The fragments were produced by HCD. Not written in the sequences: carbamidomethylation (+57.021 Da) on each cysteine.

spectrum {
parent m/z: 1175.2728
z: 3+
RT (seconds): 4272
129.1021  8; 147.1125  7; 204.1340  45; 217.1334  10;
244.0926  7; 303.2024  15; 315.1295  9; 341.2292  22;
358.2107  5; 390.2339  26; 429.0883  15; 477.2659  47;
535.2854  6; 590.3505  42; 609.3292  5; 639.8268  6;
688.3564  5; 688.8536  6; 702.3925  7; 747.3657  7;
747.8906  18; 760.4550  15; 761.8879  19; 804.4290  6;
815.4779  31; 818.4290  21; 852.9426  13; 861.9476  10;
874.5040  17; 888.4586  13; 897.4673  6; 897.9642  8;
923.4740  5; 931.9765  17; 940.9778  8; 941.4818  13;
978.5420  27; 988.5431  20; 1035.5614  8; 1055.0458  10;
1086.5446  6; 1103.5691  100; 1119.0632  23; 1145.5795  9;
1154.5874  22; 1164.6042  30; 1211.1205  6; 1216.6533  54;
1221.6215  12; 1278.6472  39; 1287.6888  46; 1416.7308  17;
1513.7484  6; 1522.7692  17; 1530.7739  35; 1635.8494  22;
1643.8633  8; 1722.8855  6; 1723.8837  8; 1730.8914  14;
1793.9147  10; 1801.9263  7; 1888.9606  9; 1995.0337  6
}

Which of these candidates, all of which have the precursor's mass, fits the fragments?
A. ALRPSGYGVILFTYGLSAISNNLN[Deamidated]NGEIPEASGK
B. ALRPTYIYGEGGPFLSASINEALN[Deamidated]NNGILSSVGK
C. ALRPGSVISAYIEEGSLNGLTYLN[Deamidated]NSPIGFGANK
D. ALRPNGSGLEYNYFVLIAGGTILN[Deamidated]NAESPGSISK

ALRPTYIYGEGGPFLSASINEALN[Deamidated]NNGILSSVGK, choice B. The b and y ions that match come to 3 for A, 40 for B, 2 for C and 3 for D.

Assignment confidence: 90%
Also possible: ALRPTYIYGEGGPFLSASINEALNN[Deamidated]NGILSSVGK, probability 5%
Identified fragments (top candidate):
| m/z | ion |
|---|---|
| 147.1125 | y1 |
| 204.1340 | y2 |
| 303.2024 | y3 |
| 390.2339 | y4 |
| 477.2659 | y5 |
| 590.3505 | y6 |
| 760.4550 | y8 |
| 874.5040 | y9 |
| 988.5431 | y10 |
| 1103.5691 | y11 |
| 1216.6533 | y12 |
| 1287.6888 | y13 |
| 1416.7308 | y14 |
| 1530.7739 | y15 |
| 1643.8633 | y16 |
| 1730.8914 | y17 |
| 1801.9263 | y18 |
| 1888.9606 | y19 |
| 341.2292 | b3 |
| 702.3925 | b6 |
| 815.4779 | b7 |
| 978.5420 | b8 |
| 1035.5614 | b9 |
| 1164.6042 | b10 |
| 1221.6215 | b11 |
| 1278.6472 | b12 |
| 639.8268 | b12^2 |
| 688.3564 | b13^2 |
| 1522.7692 | b14 |
| 761.8879 | b14^2 |
| 1635.8494 | b15 |
| 818.4290 | b15^2 |
| 1722.8855 | b16 |
| 861.9476 | b16^2 |
| 1793.9147 | b17 |
| 897.4673 | b17^2 |
| 940.9778 | b18^2 |
| 1119.0632 | b21^2 |
| 1154.5874 | b22^2 |
| 1211.1205 | b23^2 |
| 129.1021 | y1-H2O |
| 1086.5446 | y11-NH3 |
| 1513.7484 | y15-NH3 |
| 852.9426 | b16-H2O^2 |
| 888.4586 | b17-H2O^2 |
| 931.9765 | b18-H2O^2 |
| 1145.5795 | b22-H2O^2 |
| 244.0926 | internal NE |
| 315.1295 | internal NEA |
| 358.2107 | internal PFL |
| 688.8536 | b13^2+i |
| 897.9642 | b17^2+i |
| 941.4818 | b18^2+i |
| 1723.8837 | b16+i |